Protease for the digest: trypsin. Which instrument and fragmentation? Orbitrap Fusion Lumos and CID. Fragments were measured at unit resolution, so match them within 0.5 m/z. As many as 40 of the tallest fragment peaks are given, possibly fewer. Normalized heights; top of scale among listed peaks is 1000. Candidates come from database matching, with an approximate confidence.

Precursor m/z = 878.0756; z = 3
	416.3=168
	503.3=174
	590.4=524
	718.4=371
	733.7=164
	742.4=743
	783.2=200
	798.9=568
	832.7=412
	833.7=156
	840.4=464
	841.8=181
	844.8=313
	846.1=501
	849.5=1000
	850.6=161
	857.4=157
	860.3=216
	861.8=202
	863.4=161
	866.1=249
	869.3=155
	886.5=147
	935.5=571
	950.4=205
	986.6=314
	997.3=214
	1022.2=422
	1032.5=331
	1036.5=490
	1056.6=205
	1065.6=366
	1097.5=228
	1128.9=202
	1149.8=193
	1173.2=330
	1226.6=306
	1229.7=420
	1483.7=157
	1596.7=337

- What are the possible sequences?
  (+229.16)-GEGFSDQFEQEITGC(+57.02)GASSGALR - firm

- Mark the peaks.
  [(416.3, "y4 or b2"), (503.3, "y5"), (590.4, "y6"), (718.4, "y8"), (742.4, "b11++"), (798.9, "b12++"), (840.4, "b13-H2O++"), (841.8, "y16++"), (849.5, "b13++"), (935.5, "y10"), (950.4, "b7"), (986.6, "b16++"), (1022.2, "b17++"), (1036.5, "y11"), (1056.6, "b18-H2O++"), (1065.6, "b18++"), (1097.5, "b8"), (1149.8, "y12"), (1173.2, "b21++"), (1226.6, "b9"), (1229.7, "b22++"), (1483.7, "b11"), (1596.7, "b12")]

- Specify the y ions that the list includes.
  y5, y6, y8, y10, y11, y12 and y16.

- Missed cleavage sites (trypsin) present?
  None.

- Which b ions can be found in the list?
  b7, b8, b9, b11, b12, b13, b16, b17, b18, b21 and b22.